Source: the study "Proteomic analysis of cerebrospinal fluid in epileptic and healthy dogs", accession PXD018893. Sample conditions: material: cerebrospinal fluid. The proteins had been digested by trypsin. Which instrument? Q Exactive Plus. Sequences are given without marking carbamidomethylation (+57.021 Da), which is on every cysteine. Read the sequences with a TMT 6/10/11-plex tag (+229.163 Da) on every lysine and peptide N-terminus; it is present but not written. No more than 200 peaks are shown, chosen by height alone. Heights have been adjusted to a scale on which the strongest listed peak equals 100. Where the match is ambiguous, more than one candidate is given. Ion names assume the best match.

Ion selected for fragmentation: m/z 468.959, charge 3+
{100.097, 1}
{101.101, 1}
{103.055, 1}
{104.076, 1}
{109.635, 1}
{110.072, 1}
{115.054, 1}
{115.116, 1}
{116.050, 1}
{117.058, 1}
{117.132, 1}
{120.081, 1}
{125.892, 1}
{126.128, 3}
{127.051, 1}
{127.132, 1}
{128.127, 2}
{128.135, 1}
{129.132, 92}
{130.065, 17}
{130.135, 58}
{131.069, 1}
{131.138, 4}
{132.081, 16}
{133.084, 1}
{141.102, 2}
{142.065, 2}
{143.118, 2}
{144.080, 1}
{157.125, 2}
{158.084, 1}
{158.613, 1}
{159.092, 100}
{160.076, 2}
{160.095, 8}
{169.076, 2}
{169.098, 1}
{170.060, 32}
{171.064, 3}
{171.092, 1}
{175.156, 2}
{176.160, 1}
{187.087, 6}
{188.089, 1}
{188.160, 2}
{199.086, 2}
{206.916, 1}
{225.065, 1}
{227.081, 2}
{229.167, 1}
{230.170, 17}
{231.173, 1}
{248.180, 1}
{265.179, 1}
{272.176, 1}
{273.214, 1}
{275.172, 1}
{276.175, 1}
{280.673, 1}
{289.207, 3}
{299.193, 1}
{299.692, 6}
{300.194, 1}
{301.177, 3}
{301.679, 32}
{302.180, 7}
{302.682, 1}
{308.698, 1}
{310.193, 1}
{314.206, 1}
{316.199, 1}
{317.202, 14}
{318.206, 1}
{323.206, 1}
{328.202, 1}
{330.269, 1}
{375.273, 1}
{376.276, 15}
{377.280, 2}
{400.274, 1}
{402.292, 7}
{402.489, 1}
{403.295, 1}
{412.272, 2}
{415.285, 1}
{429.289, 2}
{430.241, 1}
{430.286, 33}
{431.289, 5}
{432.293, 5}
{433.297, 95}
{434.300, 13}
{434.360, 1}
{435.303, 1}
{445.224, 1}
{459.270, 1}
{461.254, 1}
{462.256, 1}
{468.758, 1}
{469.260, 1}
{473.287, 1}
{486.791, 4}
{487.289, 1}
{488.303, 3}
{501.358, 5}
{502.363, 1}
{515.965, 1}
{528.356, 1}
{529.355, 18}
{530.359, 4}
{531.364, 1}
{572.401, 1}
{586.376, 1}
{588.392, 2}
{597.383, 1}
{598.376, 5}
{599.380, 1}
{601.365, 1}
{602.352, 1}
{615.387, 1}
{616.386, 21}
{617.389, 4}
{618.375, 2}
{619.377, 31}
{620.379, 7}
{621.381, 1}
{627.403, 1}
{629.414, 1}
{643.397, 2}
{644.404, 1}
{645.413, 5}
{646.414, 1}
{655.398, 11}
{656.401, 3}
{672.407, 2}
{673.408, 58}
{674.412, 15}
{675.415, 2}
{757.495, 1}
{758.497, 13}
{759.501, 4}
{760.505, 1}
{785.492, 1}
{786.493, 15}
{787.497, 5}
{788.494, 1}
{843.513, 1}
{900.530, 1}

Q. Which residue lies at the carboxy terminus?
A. Lysine, K.

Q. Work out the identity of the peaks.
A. reporter ion (126.128); reporter ion (127.132); reporter ion (128.127); reporter ion (128.135); reporter ion (129.132); reporter ion (130.135); reporter ion (131.138); immonium W (159.092); immonium W isotope (160.095); intact tag (230.170); intact tag isotope (231.173); a1+ (289.207); internal LVS (300.194); y3-NH3++ (301.679); y3-NH3++ isotope (302.180); y3-NH3++ 2nd isotope (302.682); y3++ (310.193); b1+ (317.202); b1+ isotope (318.206); y1+ (376.276); y1+ isotope (377.280); a2+ (402.292); a2+ isotope (403.295); b2-H2O+ (412.272); y2-H2O+ (415.285); b2+ (430.286); b2+ isotope (431.289); y2+ (433.297); y2+ isotope (434.300); y2+ 2nd isotope (435.303); a3+ (501.358); a3+ isotope (502.363); b3+ (529.355); b3+ isotope (530.359); b3+ 2nd isotope (531.364); a4+ (588.392); b4-H2O+ (598.376); b4-H2O+ isotope (599.380); y3-H2O+ (601.365); y3-NH3+ (602.352); b4+ (616.386); b4+ isotope (617.389); y3+ (619.377); y3+ isotope (620.379); y3+ 2nd isotope (621.381); a5+ (645.413); a5+ isotope (646.414); b5-H2O+ (655.398); b5-H2O+ isotope (656.401); b5+ (673.408); b5+ isotope (674.412); b5+ 2nd isotope (675.415); a6+ (758.497); a6+ isotope (759.501); a6+ 2nd isotope (760.505); b6+ (786.493); b6+ isotope (787.497); b6+ 2nd isotope (788.494)

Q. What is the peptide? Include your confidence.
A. SLVSGLWGK
Certainty: 99%

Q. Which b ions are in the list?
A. b1, b2, b3, b4, b5 and b6.

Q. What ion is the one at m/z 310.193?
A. That peak, m/z 310.193, is y3++: the last 3 residues (WGK), charge 2+.

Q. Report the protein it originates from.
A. Hemoglobin subunit beta (HBB, P60524), residues 9 to 17 (other genes whose proteins hold it: 8).